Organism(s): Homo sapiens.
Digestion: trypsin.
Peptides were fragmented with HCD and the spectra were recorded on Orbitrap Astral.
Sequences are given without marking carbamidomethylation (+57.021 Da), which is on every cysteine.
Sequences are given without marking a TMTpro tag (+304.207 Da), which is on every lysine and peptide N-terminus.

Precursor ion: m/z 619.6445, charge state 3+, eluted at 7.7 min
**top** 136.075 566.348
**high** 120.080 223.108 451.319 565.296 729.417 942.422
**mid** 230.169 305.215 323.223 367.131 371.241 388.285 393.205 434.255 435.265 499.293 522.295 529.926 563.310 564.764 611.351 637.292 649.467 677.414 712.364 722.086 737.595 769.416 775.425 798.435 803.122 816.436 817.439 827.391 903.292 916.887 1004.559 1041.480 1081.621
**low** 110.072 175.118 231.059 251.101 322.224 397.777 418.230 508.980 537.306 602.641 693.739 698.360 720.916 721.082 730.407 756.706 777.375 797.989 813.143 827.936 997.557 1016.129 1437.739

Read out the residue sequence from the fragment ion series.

Given a precursor m/z of 619.6445 and a charge of 3+, the neutral mass equals 1855.912 Da.

y ions, from the C-terminus, starting at water plus a proton (19.018):
y1 451.319: +432.301 = K(+304.21)
y2 566.348: +115.029 = D
y3 729.417: +163.069 = Y
y4 816.436: +87.019 = S
Last y ion to whole peptide (MH+): 1040.48 = an unassigned stretch

The b series goes from the N-terminus, and its starting value is a proton (1.007):
b1 434.255: +433.248 = E with the terminal +304.21
b2 565.296: +131.041 = M
b3 712.364: +147.068 = F
b4 827.391: +115.027 = D
b5 942.422: +115.031 = D
b6 1041.480: +99.058 = V

Calculated mass 1855.916 Da; matched peptide EMFDDVSYDK.

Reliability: almost certain
Fragment assignments: 566.348 = y2; 136.075 = immonium Y; 565.296 = b2; 942.422 = b5; 120.080 = immonium F; 223.108 = SY-CO internal; 451.319 = y1; 729.417 = y3; 712.364 = b3; 434.255 = b1; 564.764 = y7-NH3++; 305.215 = intact tag; 816.436 = y4; 827.391 = b4; 1041.480 = b6; 798.435 = y4-H2O; 251.101 = SY internal; 537.306 = a2; 231.059 = DD internal